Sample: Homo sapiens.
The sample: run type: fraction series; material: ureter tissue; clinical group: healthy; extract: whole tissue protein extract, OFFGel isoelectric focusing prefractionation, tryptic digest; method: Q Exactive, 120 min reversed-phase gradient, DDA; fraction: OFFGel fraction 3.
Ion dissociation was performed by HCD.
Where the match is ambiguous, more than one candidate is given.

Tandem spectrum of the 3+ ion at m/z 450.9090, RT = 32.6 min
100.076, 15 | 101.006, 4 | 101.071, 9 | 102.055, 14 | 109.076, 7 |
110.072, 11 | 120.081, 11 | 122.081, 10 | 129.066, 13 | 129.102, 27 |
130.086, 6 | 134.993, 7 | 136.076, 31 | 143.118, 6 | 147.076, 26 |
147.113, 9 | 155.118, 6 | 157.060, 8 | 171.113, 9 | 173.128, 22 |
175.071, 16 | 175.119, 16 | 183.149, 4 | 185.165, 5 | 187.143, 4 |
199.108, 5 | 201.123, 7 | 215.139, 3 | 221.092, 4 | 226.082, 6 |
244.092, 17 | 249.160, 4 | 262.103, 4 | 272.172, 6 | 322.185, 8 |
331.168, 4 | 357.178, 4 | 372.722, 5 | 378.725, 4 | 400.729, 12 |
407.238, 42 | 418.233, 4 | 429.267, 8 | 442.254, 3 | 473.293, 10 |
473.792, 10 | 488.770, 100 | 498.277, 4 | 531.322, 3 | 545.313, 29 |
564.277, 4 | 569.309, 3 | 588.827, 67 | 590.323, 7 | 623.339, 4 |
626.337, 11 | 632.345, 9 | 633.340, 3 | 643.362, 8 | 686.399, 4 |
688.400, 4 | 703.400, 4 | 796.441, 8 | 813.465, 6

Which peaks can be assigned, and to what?
int(GA-CO) (101.071), int(GA) (129.066), imm(Y) (136.076), int(GL-CO) (143.118), a2 (147.076), b2-H2O (157.060), int(GL) (171.113), int(SL-CO) (173.128), b2 (175.071), y1 (175.119), int(SL) (201.123), int(YG) (221.092), b3-H2O (244.092), b3 (262.103), y2 (272.172), y6^2+ (322.185), b4-H2O (357.178), y7^2+ (378.725), y8^2+ (407.238), y9^2+ (488.770), y4-NH3 (498.277), y10^2+ (545.313), y11^2+ (588.827), y12-H2O^2+ (623.339), y6-NH3 (626.337), y12^2+ (632.345), y6 (643.362), y8-NH3 (796.441), y8 (813.465)

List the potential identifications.
SSSLYGLGASRPR (prob. 0.99)

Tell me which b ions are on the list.
b2 and b3.

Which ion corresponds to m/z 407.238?
That's y8^2+ at m/z 407.238, in other words the last 8 residues (GLGASRPR), charge 2+.

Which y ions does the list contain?
y1, y2, y6, y7, y8, y9, y10, y11 and y12.